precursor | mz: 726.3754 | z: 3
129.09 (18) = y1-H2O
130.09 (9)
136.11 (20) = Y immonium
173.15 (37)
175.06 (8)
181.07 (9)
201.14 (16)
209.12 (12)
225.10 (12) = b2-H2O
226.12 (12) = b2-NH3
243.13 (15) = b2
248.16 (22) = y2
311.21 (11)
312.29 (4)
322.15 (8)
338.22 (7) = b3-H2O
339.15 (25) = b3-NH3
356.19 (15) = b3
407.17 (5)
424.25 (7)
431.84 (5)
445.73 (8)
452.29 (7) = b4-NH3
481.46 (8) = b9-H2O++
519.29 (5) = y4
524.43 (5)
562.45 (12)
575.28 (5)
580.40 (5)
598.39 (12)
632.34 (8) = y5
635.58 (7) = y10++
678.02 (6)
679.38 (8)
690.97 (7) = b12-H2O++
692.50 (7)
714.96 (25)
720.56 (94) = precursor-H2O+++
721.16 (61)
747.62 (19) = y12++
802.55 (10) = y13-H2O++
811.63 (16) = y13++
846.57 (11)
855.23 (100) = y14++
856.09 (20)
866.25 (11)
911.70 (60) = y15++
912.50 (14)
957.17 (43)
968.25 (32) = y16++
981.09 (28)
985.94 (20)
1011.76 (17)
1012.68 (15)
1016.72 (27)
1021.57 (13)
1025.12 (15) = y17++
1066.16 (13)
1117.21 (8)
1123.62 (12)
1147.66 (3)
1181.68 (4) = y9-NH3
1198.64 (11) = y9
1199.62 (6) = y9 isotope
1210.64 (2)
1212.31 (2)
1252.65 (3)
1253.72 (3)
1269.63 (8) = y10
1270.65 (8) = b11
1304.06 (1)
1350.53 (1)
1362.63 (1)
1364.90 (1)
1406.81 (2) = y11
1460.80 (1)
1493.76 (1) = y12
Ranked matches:
* QNLLSQSHAYQQFLRDTK [0.99]
Mods: none | Formula: C95H149N29O30 | Calculated monoisotopic mass: 2176.1025 Da | Bond coverage: 13 of 17 | Taxon: Mus musculus | Measured neutral mass: 2176.104 Da | Order not fixed by the main ion series: Y10-Q11, Q12-F13, R15-D16, T17-K18

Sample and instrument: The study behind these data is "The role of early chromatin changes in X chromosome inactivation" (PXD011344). Material from Mus musculus was analysed. The sample: strain: TX1072 female embryonic stem cell line or derived clone; material: embryonic stem cell nuclear extract; extract: anti-FLAG immunoprecipitation, on-bead digest. Enzymatic digestion was performed using trypsin. Precursors were fragmented using HCD; instrument: Orbitrap Fusion. Low-resolution MS/MS; allow 0.5 m/z on fragment masses.